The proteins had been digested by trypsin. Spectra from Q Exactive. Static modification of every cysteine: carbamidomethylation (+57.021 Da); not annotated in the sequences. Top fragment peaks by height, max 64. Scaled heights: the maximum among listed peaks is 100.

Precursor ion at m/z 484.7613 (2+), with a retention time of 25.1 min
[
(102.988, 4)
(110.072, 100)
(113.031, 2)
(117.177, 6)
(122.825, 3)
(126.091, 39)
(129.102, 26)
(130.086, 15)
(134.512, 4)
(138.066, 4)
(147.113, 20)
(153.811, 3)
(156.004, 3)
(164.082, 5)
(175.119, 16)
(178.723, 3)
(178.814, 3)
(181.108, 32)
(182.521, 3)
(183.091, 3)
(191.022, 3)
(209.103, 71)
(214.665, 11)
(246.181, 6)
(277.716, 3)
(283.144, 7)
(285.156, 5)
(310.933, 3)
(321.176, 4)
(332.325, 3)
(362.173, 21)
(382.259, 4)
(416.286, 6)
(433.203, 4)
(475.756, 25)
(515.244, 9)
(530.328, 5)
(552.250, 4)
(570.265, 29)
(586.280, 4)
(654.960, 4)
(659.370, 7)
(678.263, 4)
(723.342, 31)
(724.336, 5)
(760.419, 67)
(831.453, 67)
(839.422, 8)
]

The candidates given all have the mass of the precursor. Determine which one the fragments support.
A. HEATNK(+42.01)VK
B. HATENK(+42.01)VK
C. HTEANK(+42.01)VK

B (HATENK(+42.01)VK).

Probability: 99%
Peak assignments:
mz,ion
147.113,y1
246.181,y2
416.286,y3
530.328,y4
659.370,y5
760.419,y6
831.453,y7
209.103,b2
723.342,b6
362.173,b6++
129.102,y1-H2O
130.086,y1-NH3
181.108,a2
475.756,precursor-H2O++
285.156,NK(+42.01) internal
515.244,TENK(+42.01) internal
110.072,immonium H
126.091,immonium K(ac)-NH3